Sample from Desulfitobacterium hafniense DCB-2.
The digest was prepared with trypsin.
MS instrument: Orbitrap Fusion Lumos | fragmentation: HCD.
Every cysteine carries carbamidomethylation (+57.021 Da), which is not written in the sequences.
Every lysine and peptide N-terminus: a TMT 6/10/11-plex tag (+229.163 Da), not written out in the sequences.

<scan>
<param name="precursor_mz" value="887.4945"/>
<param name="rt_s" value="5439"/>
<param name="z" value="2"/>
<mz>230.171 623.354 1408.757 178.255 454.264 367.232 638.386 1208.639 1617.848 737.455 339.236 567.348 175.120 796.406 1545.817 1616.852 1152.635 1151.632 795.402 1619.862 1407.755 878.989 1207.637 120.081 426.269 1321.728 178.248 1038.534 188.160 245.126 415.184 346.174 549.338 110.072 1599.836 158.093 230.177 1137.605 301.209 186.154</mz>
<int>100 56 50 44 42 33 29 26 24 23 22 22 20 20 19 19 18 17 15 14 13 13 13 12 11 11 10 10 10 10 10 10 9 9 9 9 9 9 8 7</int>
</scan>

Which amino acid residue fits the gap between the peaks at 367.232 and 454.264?
The residue mass of serine (S) is 87.032, which matches the gap of 87.032.

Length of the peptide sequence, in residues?
Length: 14 residues.

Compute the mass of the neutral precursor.
1772.974 Da, calculated as (m/z − 1.00728) × 2.

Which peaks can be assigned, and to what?
immonium H (110.072) | immonium F (120.081) | y(1)-NH3 (158.093) | y(1) (175.120) | intact tag (230.171) | y(2)-NH3 (245.126) | a(1) (339.236) | y(3)-NH3 (346.174) | b(1) (367.232) | internal IEGD (415.184) | a(2) (426.269) | b(2) (454.264) | b(3)-H2O (549.338) | b(3) (567.348) | y(5) (623.354) | b(4) (638.386) | b(5) (737.455) | y(7) (795.402) | b(9) (1151.632) | b(9) isotope (1152.635) | y(11) (1207.637) | y(13) (1407.755)

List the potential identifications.
HSIAVIEGDIFTSR (0.99)

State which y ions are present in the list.
y1, y5, y7, y11 and y13.

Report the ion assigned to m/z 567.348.
Ion b(3) is the peak at m/z 567.348: the first 3 residues (HSI), charge 1+.

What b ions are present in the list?
b1, b2, b3, b4, b5 and b9.

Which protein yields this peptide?
Hydrogenase accessory protein HypB (Dhaf_4943, B8G0K0), residues 61 to 74.